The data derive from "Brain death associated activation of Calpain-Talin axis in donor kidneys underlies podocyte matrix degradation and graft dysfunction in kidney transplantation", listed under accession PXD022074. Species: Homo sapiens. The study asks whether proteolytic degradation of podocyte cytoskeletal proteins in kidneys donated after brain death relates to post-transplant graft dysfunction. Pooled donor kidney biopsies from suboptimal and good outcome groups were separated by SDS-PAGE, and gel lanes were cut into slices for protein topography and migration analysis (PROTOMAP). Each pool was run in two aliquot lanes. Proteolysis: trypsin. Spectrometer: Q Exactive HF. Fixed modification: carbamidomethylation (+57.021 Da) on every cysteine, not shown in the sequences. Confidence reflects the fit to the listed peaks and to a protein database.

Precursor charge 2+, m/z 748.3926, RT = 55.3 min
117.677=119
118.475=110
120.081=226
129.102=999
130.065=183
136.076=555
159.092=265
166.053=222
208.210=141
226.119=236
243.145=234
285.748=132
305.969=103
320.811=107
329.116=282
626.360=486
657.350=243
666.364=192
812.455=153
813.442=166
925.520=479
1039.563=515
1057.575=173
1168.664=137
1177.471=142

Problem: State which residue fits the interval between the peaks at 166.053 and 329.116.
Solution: For a gap of 163.063, the match is tyrosine (Y), with residue mass 163.063.

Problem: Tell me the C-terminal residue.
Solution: Methionine, written M.

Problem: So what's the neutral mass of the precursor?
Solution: A neutral mass of 1494.771 Da follows from (m/z − 1.00728) × 2.

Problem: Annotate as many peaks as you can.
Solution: imm Y = 136.076 | b8 = 1039.563 | b5 = 626.360 | b7 = 925.520 | y2 = 329.116 | imm W = 159.092 | b10-NH3++ = 657.350 | NK internal = 243.145 | y1 = 166.053

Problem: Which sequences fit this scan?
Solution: RNLIEWLNKYM[Oxidation]
Assignment confidence: near certain

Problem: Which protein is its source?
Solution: Carboxymethylenebutenolidase homolog (CMBL, Q96DG6), residues 235 to 245.

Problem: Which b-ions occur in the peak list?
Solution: b5, b7 and b8.

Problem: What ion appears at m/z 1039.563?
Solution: mz=1039.563; ion=b8; description=the first 8 residues (RNLIEWLN), charge 1+